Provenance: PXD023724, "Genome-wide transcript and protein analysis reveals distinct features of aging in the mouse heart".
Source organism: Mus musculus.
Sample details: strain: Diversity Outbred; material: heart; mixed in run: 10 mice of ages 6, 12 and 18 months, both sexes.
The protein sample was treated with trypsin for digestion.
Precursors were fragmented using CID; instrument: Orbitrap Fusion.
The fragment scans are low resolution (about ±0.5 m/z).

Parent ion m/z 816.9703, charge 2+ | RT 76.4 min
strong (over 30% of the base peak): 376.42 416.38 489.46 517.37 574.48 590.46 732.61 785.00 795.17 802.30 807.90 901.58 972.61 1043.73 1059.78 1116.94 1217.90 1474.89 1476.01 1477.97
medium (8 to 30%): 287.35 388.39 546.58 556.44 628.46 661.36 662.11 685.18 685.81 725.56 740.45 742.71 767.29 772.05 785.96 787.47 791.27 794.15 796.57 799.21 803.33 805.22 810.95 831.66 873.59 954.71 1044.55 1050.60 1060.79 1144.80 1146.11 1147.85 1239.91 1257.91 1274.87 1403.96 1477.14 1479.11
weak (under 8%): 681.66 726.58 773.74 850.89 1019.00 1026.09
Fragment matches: y1 376.42, y3 590.46, y5 732.61, y6 831.66, y8 1059.78, y9 1116.94, y10 1217.90, b1 287.35, b2 416.38, b3 517.37, b4 574.48, b7 901.58, b8 972.61, b9 1043.73, b10 1144.80, b11 1257.91, b4-H2O 556.44, b8-H2O 954.71, a2 388.39, a7 873.59, y2 or a3 489.46, precursor-H2O²⁺ 807.90, b9 isotope 1044.55, y8 isotope 1060.79
Assignment: [TMT6plex]-GETGPMVAATLK[TMT6plex]
Confidence in the match: 99%
Calculated mass: 1631.9322 Da | Matched intensity: 51% | Bonds covered: 10 of 11 | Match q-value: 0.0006 | From protein: Ryanodine receptor 2 (Ryr2, E9Q401) | Measured neutral mass: 1631.926 Da | Order not shown by the fragments: P5-M6